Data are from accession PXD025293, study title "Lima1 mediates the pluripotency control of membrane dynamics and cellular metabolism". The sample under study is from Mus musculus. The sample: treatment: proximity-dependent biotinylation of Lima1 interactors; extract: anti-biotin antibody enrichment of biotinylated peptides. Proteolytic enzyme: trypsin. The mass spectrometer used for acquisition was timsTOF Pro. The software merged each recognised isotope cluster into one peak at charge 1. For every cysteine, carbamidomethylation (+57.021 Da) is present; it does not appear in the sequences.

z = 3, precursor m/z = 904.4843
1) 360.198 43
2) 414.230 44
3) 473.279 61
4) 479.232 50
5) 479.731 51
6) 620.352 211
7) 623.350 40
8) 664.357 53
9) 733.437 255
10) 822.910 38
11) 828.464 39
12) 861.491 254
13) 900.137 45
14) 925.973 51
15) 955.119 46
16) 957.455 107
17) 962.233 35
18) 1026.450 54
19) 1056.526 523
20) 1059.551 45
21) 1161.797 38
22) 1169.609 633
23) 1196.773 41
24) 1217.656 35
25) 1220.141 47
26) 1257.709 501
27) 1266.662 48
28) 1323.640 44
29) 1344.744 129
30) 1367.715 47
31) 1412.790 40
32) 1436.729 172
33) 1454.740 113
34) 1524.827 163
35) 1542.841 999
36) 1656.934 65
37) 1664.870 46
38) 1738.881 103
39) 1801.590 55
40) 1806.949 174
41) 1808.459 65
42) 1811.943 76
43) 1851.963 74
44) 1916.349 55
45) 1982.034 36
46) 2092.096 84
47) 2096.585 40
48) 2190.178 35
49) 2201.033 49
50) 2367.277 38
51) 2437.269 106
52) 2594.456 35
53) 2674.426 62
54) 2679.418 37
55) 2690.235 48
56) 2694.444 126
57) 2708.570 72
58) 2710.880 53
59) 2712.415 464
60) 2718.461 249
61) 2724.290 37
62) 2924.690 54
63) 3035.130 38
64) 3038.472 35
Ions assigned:
360.198  y3 +NAR
473.279  y4 +I
620.352  y5 +F
733.437  y6 +L
861.491  y7 +Q
1257.709  y10 +PWL
1344.744  y11 +S
1542.841  y13 +PT
828.464  y14++ +L
414.230  b3 +AWR
957.455  b8
479.232  b8++
1056.526  b9 +V
1169.609  b10 +L
1266.662  b11 +P
1367.715  b12 +T
1454.740  b13 +S
925.973  b16++ +PWL
2092.096  b18 +QL
664.357  y11-NH3++
1524.827  y13-H2O
1436.729  b13-H2O
479.731  b8++ iso1
What it could be:
* AWRPSPFDVLPTSPWLQLFINAR | firm
Modified residues: none
Calculated mass: 2710.4384 Da
Share of listed intensity explained: 62%
Bonds covered: 12 of 22
Protein match: Phosphoribosylformylglycinamidine synthase (Pfas, Q5SUR0)
Stretches of unproven order: A1-R3, P4-D8, P14-L16, N21-R23